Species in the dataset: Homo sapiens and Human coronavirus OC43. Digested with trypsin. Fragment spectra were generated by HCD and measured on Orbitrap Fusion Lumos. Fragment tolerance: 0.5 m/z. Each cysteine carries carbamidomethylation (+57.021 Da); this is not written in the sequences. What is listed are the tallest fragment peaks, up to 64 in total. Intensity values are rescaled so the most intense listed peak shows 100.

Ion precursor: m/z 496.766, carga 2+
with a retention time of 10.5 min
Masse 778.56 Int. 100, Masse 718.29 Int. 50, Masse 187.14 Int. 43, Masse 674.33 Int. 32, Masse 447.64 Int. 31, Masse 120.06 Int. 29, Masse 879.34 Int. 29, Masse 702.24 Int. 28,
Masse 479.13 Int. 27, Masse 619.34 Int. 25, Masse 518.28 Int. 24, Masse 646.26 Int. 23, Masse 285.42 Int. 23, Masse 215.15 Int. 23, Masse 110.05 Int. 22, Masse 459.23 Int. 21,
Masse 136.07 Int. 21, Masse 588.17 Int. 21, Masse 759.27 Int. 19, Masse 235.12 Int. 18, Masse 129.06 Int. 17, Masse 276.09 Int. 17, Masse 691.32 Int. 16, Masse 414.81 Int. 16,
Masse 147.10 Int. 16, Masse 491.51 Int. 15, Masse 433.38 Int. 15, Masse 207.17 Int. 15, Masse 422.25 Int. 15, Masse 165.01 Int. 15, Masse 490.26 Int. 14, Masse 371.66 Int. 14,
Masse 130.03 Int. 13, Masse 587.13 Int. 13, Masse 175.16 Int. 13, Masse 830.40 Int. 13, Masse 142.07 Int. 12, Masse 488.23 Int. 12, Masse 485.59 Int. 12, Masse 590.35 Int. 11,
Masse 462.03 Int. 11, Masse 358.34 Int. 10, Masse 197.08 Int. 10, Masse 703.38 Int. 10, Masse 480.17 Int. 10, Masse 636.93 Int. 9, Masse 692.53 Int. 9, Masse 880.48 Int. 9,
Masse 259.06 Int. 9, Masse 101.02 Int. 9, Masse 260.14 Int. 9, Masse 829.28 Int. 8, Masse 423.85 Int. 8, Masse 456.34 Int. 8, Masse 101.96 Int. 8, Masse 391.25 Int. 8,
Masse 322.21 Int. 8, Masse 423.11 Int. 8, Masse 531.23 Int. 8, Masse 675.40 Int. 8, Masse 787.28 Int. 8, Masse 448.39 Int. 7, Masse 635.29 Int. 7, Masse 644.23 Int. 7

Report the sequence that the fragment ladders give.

For precursor m/z 496.766 and charge 2+: neutral mass 991.517 Da.

The y series goes from the C-terminus, and its starting value is water plus a proton (19.018):
y1 147.10: +128.08 = K/Q
y2 260.14: +113.04 = L/I
y(n) 590.35: +330.21 = an unresolved gap
y(n) 691.32: +100.97 = T
y(n) 778.56: +87.24 = S
y(n) 879.34: +100.78 = T
Step from the final y ion to the whole peptide (MH+): 113.18 = L/I

b series, reading in from the N-terminus, initial value a proton (1.007):
b2 215.15: +214.14 = maybe D + V, or L/I + T; order not shown
b(n) 490.26: +275.11 = maybe C(+57.02) + D, or F + K/Q, or K/Q + M(+15.99); order not shown

Joining the ladders at b 490.26 and y 590.35: 87.08 = S
Joining the ladders at b 490.26 and y 260.14: 243.13 = maybe D + K/Q, or E + N, or G + W, or R + S; order not shown

Together the steps give LTSTS[gap 243.13]L(K/Q), with each open stretch written as its mass. L stands for leucine or isoleucine, which have the same mass.

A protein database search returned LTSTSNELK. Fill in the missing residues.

243.13 = NE (calculated 243.086)
Calculated mass 991.519 Da; observed 991.517 Da.

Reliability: 0.99
Peak labels: y(1)-H2O = 129.06; y(1) = 147.10; a(2) = 187.14; b(2)-H2O = 197.08; b(2) = 215.15; y(2) = 260.14; b(5) = 490.26; y(5) = 590.35; y(6)-NH3 = 674.33; y(6)-NH3 isotope = 675.40; y(6) = 691.32; y(7) = 778.56; y(8) = 879.34; y(8) isotope = 880.48